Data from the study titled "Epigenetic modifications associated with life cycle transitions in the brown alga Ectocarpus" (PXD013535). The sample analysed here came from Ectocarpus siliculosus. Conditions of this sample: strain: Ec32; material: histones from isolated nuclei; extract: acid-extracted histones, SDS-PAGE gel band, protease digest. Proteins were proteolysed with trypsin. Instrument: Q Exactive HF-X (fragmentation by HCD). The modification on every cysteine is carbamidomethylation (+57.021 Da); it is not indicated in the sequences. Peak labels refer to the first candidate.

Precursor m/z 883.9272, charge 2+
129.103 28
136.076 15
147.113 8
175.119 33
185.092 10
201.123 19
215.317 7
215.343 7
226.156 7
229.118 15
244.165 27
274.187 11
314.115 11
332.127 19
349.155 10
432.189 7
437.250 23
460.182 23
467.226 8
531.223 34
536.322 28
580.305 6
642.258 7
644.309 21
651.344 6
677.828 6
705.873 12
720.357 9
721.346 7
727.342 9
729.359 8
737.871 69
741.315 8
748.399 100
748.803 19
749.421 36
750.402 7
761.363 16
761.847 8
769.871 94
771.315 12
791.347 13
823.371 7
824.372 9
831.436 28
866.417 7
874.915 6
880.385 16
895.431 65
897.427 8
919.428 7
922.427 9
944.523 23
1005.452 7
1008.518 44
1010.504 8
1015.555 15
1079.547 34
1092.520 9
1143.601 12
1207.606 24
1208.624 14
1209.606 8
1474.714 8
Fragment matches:
175.119 y1
274.187 y2
437.250 y3
536.322 y4
651.344 y5
748.399 y6
895.431 y7
1008.518 y8
1079.547 y9
1207.606 y10
677.828 y11^2+
721.346 y12^2+
769.871 y13^2+
229.118 b2
831.436 y7-CH4SO
944.523 y8-CH4SO
1015.555 y9-CH4SO
737.871 y13-CH4SO^2+
761.363 y13-NH3^2+
741.315 b7-H2O
201.123 a2
874.915 parent-H2O^2+
185.092 internal PS
314.115 internal PSM[+15.9949]-H2O
332.127 internal PSM[+15.9949]
460.182 internal PSM[+15.9949]Q
531.223 internal PSM[+15.9949]QA
644.309 internal PSM[+15.9949]QAI
136.076 immonium Y
Match: VEPSM[+15.9949]QAIM[+15.9949]PDVYVR
Certainty: very strong, 99%
Other candidates: -
Modified residues: oxidation on M5 and oxidation on M9; Calculated mass: 1765.8379 Da; Error: +1.1 ppm; Protein: Uncharacterized protein (Esi_0083_0067, D7G7I4); Measured neutral mass: 1765.840 Da